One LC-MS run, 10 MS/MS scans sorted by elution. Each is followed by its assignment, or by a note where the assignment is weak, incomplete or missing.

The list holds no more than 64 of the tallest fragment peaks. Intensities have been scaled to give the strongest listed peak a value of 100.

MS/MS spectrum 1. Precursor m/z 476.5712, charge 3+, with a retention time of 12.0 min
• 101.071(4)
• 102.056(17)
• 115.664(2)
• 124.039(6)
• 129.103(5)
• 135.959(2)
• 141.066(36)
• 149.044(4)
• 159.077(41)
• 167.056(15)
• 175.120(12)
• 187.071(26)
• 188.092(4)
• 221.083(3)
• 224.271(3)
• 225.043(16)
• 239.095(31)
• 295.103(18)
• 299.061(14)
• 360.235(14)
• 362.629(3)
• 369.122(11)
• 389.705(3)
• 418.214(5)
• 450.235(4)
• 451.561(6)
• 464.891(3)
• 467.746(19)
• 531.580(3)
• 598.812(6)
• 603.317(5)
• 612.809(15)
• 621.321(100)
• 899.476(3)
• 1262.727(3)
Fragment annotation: y1 = 175.120, y2 = 360.235, y4 = 603.317, y7 = 899.476, y7^2 = 450.235, y10^2 = 621.321, b2 = 187.071, y10-NH3^2 = 612.809, a2 = 159.077, imm Q = 101.071, imm E = 102.056
Rank 1: GEGERPAQNEK(cam)R
Certainty: speculative
Other possibilities: none
Measured neutral mass: 1426.692 Da

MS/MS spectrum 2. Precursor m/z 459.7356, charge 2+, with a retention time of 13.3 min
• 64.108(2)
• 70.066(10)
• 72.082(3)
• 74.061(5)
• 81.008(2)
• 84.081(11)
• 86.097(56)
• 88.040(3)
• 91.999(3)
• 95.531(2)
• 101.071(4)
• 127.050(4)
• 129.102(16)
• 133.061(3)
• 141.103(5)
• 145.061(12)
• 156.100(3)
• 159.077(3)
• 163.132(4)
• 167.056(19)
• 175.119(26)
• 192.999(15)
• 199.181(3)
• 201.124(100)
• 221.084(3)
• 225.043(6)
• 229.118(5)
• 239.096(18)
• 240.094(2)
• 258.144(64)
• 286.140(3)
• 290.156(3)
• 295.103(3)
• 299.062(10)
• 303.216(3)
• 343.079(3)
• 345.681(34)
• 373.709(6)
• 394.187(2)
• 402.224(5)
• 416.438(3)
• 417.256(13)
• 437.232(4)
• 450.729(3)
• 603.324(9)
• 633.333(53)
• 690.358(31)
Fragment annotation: y1 = 175.119, y2 = 303.216, y3 = 417.256, y4 = 603.324, y5 = 690.358, y5^2 = 345.681, y6^2 = 402.224, b2 = 229.118, a1 = 88.040, a2 = 201.124, p-H2O^2 = 450.729, imm K-NH3 = 84.081, imm L/I = 86.097
Rank 1: DISE(cam)NKR
Certainty: fair
Other possibilities: none
Measured neutral mass: 917.457 Da

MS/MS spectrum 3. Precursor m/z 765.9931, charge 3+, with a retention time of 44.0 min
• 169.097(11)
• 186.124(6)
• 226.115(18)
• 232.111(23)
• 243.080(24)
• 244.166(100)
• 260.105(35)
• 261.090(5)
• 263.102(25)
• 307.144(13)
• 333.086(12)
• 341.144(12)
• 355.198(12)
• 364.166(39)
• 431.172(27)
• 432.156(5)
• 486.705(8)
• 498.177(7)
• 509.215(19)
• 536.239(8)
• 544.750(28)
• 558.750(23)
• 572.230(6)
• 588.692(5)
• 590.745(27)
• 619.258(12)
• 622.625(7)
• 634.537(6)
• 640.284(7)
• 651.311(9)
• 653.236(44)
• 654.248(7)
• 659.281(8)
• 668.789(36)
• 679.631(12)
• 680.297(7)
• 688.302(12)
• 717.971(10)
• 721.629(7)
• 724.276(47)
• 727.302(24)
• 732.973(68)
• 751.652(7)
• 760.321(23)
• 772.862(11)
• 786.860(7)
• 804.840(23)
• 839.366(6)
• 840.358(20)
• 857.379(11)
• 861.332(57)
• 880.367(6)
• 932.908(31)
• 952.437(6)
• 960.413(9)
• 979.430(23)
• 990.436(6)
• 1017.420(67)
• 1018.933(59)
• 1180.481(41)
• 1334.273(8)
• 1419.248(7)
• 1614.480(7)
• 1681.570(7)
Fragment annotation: y2 = 307.144, y3 = 364.166, y5 = 653.236, y6 = 724.276, y7 = 861.332, y7^2 = 431.172, y8 = 960.413, y9 = 1017.420, y9^2 = 509.215, y10 = 1180.481, y10^2 = 590.745, y11^2 = 659.281, y14^2 = 804.840, y15^2 = 840.358, y16^2 = 932.908, y17^2 = 990.436, y18^2 = 1018.933, y18^3 = 679.631, y19^3 = 732.973, b2 = 260.105, b4 = 432.156, b6 = 688.302, b9 = 979.430, b10^2 = 558.750, b11^2 = 640.284, b12^2 = 668.789, b14^2 = 786.860, a2 = 232.111, p-NH3^3 = 760.321, C(cam)GD internal = 333.086, HAC(cam)E internal = 498.177
Rank 1: VC(cam)GDK(cam)ASGFHYGVHAC(cam)EGC(cam)K
Certainty: good
Other possibilities: none
Calculated monoisotopic mass: 2294.9619 Da; Explained intensity: 66%; Measured neutral mass: 2294.957 Da

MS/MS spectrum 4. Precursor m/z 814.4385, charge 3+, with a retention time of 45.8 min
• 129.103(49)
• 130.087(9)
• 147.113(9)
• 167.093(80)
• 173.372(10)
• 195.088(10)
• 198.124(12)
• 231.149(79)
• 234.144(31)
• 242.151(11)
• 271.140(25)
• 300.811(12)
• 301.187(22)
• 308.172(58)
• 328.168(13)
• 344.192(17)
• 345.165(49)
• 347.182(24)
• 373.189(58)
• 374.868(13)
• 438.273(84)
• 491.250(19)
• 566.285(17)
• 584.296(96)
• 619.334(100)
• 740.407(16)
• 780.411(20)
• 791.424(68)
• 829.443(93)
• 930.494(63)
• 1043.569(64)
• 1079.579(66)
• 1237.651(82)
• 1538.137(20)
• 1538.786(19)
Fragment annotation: y1 = 147.113, y8 = 930.494, y9 = 1043.569, b14^2 = 791.424, y1-H2O = 129.103, y1-NH3 = 130.087
Rank 1: KIQENQPENSKTLATQLNQQK selected as M+1
Certainty: tentative
Other possibilities: none
Measured neutral mass: 2440.294 Da (M+1 peak)

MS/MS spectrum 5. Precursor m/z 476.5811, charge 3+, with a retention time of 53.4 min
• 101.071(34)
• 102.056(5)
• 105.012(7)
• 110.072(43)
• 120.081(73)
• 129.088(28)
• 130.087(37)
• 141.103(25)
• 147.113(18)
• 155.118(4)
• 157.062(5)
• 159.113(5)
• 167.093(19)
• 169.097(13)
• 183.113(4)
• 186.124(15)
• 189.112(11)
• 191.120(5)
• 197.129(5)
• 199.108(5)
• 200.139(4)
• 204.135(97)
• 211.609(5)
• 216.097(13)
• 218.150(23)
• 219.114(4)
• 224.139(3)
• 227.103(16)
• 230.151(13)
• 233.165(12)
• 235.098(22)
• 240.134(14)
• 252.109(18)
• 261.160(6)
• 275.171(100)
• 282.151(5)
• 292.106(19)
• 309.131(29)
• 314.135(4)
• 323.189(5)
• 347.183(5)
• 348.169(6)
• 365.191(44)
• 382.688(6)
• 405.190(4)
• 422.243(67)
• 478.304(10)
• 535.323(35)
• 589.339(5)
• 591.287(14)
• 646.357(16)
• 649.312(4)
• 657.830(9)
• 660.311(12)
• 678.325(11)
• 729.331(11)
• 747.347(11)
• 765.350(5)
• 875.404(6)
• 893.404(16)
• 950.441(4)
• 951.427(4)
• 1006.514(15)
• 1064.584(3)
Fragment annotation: nothing assigned
Rank 1: no confident match
Measured neutral mass: 1426.721 Da

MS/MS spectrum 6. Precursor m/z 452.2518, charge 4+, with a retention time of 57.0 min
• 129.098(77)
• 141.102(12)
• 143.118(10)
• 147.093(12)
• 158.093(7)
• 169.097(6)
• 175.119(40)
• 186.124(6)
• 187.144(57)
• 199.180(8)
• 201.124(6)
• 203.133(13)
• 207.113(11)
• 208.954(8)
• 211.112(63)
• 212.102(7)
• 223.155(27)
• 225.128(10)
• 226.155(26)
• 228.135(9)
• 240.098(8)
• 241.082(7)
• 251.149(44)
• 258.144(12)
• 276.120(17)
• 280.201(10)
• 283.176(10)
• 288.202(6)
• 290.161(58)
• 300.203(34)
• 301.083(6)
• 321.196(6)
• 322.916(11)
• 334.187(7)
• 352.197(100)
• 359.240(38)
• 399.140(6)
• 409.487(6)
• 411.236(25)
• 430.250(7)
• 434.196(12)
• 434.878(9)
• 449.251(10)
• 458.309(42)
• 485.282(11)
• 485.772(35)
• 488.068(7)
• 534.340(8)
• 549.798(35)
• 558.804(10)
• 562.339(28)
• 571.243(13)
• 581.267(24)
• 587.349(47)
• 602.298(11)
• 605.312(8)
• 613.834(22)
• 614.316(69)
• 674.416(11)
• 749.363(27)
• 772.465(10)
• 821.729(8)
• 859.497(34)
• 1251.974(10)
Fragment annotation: y1 = 175.119, y2 = 288.202, y3 = 359.240, y4 = 458.309, y5 = 587.349, y6 = 772.465, y7 = 859.497, y7^2 = 430.250, y9^2 = 558.804, b2 = 251.149, b3 = 352.197, b4 = 449.251, b4^2 = 225.128, b5 = 562.339, y1-NH3 = 158.093, y8-H2O^2 = 485.282, y8-NH3^2 = 485.772, y9-H2O^2 = 549.798, y10-H2O^2 = 613.834, y10-NH3^2 = 614.316, b3-H2O = 334.187, a2 = 223.155, a5 = 534.340
Rank 1: HITPLQEQSK(cam)EVAIR
Certainty: fair
Other possibilities: none
Measured neutral mass: 1804.978 Da

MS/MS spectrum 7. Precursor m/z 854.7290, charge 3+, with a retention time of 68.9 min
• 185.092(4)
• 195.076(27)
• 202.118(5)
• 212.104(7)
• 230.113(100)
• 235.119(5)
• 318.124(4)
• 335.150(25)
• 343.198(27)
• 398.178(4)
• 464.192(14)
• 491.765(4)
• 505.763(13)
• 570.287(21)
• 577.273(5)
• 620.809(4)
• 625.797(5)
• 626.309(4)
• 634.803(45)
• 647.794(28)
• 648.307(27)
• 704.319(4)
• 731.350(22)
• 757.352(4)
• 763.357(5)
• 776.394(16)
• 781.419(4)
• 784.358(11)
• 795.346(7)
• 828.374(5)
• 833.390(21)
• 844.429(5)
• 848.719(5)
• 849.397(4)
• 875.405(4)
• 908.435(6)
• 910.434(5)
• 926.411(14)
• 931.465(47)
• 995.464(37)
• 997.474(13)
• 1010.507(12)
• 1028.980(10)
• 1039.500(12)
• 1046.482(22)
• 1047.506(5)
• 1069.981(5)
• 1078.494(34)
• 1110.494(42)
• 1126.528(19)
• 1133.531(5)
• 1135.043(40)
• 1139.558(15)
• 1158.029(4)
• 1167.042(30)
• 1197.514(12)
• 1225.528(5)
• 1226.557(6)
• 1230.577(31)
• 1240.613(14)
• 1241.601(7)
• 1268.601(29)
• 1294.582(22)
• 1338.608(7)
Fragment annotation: y8 = 908.435, y9 = 995.464, y10 = 1110.494, y11 = 1225.528, b2 = 185.092, b6 = 626.309, b11-NH3 = 1133.531, p-NH3^3 = 848.719
Rank 1: SPSPKESGRSHWDDSTSDSELEK selected as M+1
Certainty: tentative
Other possibilities: none
Measured neutral mass: 2561.165 Da (M+1 peak)

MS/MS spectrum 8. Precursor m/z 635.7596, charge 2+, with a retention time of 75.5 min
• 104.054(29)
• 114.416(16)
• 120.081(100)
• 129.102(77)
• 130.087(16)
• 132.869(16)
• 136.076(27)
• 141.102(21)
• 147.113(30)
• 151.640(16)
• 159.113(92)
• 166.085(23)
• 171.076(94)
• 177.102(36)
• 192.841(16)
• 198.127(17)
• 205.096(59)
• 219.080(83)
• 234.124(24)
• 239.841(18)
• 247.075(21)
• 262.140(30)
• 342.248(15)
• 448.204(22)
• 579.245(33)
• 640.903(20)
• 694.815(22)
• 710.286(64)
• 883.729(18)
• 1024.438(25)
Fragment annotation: y1 = 147.113, y2 = 262.140, y4 = 448.204, y5 = 579.245, y6 = 710.286, y9 = 1024.438, b2 = 247.075, y1-H2O = 129.102, y1-NH3 = 130.087, a2 = 219.080, imm M = 104.054
Rank 1: DMNSLMMGEDK
Certainty: firm
Other possibilities: none
Calculated monoisotopic mass: 1269.5039 Da; Explained intensity: 40%; Measured neutral mass: 1269.505 Da; Cleavage: one end was not made by the enzyme

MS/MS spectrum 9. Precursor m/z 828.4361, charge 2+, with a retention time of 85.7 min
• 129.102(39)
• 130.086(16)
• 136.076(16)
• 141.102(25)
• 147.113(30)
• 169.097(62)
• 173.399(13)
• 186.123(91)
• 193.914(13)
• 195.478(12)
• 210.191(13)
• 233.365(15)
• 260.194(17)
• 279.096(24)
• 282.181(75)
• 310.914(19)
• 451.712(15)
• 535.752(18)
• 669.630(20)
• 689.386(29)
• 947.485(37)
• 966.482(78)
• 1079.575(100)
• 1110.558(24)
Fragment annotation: y1 = 147.113, y2 = 260.194, y8 = 966.482, y9 = 1079.575, y11^2 = 689.386, b2 = 279.096, b7 = 947.485, b8 = 1110.558, y1-H2O = 129.102, y1-NH3 = 130.086, imm Y = 136.076
Rank 1: YDLK(cam)LQEYQSAIK
Certainty: fair
Other possibilities: none
Measured neutral mass: 1654.858 Da

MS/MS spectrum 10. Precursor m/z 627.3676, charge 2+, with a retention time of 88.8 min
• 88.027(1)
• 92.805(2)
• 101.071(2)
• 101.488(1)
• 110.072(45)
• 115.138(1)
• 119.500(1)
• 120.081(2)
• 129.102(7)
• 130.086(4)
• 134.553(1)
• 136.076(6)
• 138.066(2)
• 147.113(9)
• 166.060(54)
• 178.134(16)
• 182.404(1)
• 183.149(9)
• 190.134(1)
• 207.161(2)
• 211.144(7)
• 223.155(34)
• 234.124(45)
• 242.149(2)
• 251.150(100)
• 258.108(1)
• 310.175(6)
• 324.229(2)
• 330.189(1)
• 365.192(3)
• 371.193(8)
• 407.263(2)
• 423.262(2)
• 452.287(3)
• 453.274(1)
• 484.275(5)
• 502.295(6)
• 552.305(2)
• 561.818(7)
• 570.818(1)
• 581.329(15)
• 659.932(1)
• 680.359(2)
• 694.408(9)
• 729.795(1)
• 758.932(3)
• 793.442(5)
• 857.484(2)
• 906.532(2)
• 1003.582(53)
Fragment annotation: y1 = 147.113, y2 = 310.175, y3 = 423.262, y4 = 552.305, y5 = 680.359, y6 = 793.442, y7 = 906.532, y8 = 1003.582, y8^2 = 502.295, y9^2 = 570.818, b2 = 251.150, y1-H2O = 129.102, y1-NH3 = 130.086, y9-H2O^2 = 561.818, b3-H2O = 330.189, a2 = 223.155, PL-CO internal = 183.149, PL internal = 211.144, LQ internal = 242.149, QE internal = 258.108, PLL internal = 324.229, LQE internal = 371.193, PLLQ internal = 452.287, LLQE internal = 484.275, PLLQE internal = 581.329, PLLQEI internal = 694.408, imm Q = 101.071, imm H = 110.072, imm Y = 136.076
Rank 1: LHPLLQEIYK
Certainty: firm
Other possibilities: none
Calculated monoisotopic mass: 1252.7180 Da; Explained intensity: 71%; Measured neutral mass: 1252.721 Da; Cleavage: one end was not made by the enzyme

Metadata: The sample analysed here came from Homo sapiens. The study examines how the aryl hydrocarbon receptor acts as substrate receptor of the CUL4B E3 ubiquitin ligase to target PPARgamma for degradation. Gel bands of PPARgamma from HEK293T cells were analysed by LC-MS/MS to map its ubiquitination sites. Experimental condition: strain: HEK293T. Proteolytic enzyme: trypsin. Data were collected on Q Exactive.